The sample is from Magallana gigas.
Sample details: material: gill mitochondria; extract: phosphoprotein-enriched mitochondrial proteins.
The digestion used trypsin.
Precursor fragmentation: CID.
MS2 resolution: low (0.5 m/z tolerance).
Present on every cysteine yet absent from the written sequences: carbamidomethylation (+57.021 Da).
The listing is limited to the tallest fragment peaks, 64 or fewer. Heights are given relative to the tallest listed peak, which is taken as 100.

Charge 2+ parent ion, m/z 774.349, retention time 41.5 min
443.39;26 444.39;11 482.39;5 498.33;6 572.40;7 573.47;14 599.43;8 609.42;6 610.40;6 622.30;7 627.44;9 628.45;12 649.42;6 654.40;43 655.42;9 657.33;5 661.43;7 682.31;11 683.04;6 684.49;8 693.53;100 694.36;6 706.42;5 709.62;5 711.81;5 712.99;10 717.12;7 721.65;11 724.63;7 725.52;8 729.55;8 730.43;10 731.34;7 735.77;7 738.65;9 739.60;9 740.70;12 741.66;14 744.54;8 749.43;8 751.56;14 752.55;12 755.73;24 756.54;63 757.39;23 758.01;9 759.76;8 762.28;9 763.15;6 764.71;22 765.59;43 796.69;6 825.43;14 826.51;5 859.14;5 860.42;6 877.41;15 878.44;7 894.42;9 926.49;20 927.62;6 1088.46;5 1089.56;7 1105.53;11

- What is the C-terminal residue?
  That is arginine (R).

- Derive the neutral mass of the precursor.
  The neutral mass is 1546.683 Da, from (m/z − 1.00728) × 2.

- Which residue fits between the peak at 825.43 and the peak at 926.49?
  The observed gap, 101.06, agrees with the residue mass of threonine (T), 101.05.

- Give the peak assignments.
  y5 = 443.39 | y5+i = 444.39 | b5 = 622.30 | y7 = 654.40 | y7+i = 655.42 | y13(2+) = 682.31 | b6-NH3 = 706.42 | b7-H2O = 762.28 | prec-H2O(2+) = 765.59 | y9 = 825.43 | y9+i = 826.51 | b8-NH3 = 877.41 | b8-NH3+i = 878.44 | b8 = 894.42 | y10 = 926.49 | y10+i = 927.62 | b10-NH3 = 1088.46 | y11 = 1089.56 | b10 = 1105.53

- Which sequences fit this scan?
  ALCNYTGNPNPGGGR, 90%

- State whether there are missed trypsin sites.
  No missed cleavages.

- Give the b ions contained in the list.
  b5, b8 and b10.